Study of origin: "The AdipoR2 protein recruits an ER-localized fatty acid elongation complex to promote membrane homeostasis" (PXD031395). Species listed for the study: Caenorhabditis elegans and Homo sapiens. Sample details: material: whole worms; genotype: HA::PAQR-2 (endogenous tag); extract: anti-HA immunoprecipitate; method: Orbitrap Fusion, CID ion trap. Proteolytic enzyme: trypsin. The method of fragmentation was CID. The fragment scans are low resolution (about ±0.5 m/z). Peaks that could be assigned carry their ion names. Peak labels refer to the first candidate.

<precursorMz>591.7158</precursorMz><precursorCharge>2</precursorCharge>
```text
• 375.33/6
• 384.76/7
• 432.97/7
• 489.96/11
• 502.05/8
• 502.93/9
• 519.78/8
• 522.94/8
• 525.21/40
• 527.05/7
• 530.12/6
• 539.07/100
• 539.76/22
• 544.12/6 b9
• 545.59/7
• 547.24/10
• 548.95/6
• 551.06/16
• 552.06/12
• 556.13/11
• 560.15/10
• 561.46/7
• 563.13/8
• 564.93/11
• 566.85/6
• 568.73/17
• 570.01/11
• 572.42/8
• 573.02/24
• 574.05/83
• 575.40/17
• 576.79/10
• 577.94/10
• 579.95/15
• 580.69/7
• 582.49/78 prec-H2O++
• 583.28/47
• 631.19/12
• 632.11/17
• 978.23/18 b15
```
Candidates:
- SGGGGGGGGC[+45.9877]GGGGGVS [likely]
Measured neutral mass: 1181.417 Da